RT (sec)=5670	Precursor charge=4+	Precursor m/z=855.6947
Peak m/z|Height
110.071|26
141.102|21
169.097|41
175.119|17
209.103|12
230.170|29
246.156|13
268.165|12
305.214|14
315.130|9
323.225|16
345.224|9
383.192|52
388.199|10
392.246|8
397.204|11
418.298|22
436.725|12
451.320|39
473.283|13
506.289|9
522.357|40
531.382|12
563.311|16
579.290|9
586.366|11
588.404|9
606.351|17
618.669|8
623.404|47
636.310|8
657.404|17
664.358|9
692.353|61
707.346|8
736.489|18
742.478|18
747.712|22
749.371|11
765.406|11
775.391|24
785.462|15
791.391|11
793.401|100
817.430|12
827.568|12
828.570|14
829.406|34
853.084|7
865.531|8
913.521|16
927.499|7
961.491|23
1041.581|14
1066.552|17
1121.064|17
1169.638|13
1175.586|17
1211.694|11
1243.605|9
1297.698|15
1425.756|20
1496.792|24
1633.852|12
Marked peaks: b5 793.401, b4 692.353, internal PAVD 383.192, internal PA 169.097, H immonium 110.071, y13 1496.792, b5-H2O 775.391, b7 961.491, internal PA-CO 141.102, y12 1425.756, y1 175.119, b9 1175.586, y20++ 1066.552, y6 657.404, y8 913.521, b3 563.311, y7 785.462, y11 1297.698, whole tag 305.214, y9 1041.581, y2 246.156, y10 1169.638, y4 473.283, internal AH 209.103, internal PAV 268.165, y14++ 817.430, y14 1633.852, a5 765.406, y5 586.366, y3 345.224, a4 664.358, b2 506.289, internal GAAD 315.130, b1 392.246
Candidates:
  (tmtpro)-SNGETPAVDIGAADLAHAQQQQQQALQVAR, 99%
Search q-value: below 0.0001
Protein's organism: Homo sapiens
Neutral mass: 3418.750 Da

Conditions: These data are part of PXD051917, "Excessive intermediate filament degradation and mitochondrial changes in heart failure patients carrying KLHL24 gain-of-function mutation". The sample material stems from Homo sapiens. Cleavage enzyme: trypsin. Recorded with HCD fragmentation (instrument: Orbitrap Exploris 480).